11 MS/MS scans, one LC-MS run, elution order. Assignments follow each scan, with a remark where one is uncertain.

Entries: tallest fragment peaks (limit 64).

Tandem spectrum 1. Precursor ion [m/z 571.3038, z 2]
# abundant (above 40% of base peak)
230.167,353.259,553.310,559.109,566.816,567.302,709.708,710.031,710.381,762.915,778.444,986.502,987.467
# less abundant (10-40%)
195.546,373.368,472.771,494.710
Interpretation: no reliable match

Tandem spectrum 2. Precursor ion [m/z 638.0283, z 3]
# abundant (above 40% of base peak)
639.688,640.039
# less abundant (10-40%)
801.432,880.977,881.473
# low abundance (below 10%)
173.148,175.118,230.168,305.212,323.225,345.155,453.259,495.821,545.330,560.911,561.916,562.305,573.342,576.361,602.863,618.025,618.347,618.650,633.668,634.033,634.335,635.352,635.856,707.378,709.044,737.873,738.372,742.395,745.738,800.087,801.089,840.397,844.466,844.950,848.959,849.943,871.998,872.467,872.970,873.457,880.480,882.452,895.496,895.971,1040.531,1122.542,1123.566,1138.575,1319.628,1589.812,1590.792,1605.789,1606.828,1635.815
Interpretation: no confident match

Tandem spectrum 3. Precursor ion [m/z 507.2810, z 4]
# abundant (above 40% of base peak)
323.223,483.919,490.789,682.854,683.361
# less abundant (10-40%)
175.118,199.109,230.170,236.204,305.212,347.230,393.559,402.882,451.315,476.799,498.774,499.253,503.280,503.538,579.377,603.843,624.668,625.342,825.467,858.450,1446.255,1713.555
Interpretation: no peptide assigned

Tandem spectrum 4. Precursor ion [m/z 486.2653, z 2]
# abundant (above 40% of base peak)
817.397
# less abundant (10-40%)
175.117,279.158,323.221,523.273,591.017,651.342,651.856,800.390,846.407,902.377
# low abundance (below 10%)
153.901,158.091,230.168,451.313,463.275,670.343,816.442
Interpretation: no reliable match

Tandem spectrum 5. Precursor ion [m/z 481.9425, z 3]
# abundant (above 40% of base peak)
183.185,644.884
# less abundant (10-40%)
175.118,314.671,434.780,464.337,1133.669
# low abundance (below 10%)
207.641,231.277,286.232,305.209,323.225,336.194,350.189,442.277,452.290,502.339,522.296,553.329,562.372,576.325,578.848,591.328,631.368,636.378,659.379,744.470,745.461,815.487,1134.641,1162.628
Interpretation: no confident match

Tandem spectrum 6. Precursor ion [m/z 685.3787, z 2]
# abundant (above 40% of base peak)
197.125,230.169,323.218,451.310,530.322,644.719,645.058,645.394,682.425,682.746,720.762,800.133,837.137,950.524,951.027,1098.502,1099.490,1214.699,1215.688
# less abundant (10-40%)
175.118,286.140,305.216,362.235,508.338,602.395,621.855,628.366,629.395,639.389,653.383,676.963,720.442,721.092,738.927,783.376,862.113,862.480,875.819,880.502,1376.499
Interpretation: no peptide assigned

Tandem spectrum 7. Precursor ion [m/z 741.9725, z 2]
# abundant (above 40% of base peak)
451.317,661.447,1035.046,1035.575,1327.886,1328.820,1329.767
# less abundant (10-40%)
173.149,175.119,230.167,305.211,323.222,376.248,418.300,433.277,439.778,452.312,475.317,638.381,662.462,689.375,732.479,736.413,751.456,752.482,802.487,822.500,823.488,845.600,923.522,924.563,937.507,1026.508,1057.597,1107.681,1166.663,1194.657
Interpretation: (tmtpro)-AVYIAPLK(tmtpro)
Probability: 85%
Elemental formula: C59[13C]14H121N11[15N]4O16; Calculated monoisotopic mass: 1481.9467 Da; Intensity explained: 32%
Explained peaks: [(451.32, "y1"), (661.45, "y3"), (732.48, "y4"), (1107.68, "y7"), (376.25, "b1"), (475.32, "b2"), (638.38, "b3"), (751.46, "b4"), (822.50, "b5"), (305.21, "intact tag")]

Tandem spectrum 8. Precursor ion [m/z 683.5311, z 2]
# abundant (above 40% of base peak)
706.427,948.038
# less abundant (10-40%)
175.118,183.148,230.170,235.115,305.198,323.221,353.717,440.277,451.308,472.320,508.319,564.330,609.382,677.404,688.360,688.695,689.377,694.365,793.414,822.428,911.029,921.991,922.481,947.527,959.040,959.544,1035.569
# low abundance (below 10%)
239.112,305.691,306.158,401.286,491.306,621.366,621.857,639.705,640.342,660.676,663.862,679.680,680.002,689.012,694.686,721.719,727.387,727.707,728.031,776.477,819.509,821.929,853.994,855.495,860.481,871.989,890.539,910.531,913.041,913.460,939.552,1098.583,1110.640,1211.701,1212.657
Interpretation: unidentified

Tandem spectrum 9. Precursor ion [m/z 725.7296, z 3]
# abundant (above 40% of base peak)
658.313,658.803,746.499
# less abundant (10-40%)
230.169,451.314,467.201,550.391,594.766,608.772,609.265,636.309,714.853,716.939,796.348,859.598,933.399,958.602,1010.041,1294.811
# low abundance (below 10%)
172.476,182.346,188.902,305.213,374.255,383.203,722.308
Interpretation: unknown

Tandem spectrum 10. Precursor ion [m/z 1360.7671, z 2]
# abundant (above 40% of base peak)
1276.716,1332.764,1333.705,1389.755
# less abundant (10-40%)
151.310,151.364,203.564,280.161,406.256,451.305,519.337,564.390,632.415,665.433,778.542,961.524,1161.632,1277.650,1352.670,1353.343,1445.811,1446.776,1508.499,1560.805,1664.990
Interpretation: no confident match

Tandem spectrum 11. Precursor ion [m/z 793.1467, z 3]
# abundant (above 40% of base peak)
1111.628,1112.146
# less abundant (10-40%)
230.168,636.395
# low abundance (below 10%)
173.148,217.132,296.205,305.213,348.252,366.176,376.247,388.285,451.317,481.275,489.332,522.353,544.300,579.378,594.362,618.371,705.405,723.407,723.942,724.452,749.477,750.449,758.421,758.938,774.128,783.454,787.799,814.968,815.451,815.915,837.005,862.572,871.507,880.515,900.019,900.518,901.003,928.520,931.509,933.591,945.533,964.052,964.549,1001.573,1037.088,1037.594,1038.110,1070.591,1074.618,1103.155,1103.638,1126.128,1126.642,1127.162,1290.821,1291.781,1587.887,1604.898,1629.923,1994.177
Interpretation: (tmtpro)-AIFLLIGHK(tmtpro)SDLQSAR
Probability: 40%
Explained peaks: [(758.42, "y11 2+"), (814.97, "y12 2+"), (871.51, "y13 2+"), (1001.57, "y15 2+"), (376.25, "b1"), (489.33, "b2"), (636.40, "b3"), (749.48, "b4"), (862.57, "b5"), (348.25, "a1"), (305.21, "intact tag")]

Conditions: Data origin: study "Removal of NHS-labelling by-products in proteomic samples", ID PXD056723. Species in the dataset: Homo sapiens and Bos taurus. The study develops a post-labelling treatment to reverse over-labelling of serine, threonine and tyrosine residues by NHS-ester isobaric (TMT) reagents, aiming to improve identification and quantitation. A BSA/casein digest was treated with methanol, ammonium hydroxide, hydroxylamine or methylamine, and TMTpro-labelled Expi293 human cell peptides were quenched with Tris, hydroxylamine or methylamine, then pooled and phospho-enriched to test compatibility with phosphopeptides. The sample: strain: Expi293; material: cell line tryptic peptides; treatment: Tris quench. Digestion of the proteins employed trypsin. Fragment spectra were generated by HCD and measured on Orbitrap Ascend.